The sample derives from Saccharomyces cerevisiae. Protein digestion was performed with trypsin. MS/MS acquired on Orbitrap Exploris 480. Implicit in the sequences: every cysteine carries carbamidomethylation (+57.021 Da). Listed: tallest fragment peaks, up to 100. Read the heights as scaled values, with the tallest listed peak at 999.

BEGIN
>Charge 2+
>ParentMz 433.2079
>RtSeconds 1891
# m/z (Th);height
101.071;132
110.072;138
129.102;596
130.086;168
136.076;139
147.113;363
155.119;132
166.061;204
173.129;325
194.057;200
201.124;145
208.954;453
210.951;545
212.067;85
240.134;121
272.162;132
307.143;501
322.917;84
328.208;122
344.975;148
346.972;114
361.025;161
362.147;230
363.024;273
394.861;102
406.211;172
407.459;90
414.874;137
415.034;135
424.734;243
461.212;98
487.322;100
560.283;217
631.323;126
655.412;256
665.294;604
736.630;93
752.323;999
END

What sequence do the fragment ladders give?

Since the precursor at m/z 433.2079 has charge 2+, its neutral mass is 864.401 Da.

y series read C-terminus first; origin at water plus a proton (19.018):
y1 147.113: +128.095 = K
y2 307.143: +160.030 = C(+57.02)
y3 406.211: +99.068 = V
y? 665.294: +259.083 = a gap that may be C(+57.02) + V, or M + Q (this step gives no order)
y? 752.323: +87.029 = S
The gap from the last y ion to the whole peptide (MH+) is 113.09, which corresponds to L/I

Together the steps give LS[259.083]VCK, with each open stretch written as its mass. Read L as L or I.

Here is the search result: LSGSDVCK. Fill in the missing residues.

GSD weighs 259.080, for the gap of 259.083.
The peptide's calculated mass is 864.401 Da.

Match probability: 99%
Annotated peaks:
129.102	y(1)-H2O
130.086	y(1)-NH3
147.113	y(1)
173.129	a(2)
201.124	b(2)
240.134	b(3)-H2O
307.143	y(2)
406.211	y(3)
665.294	y(6)
752.323	y(7)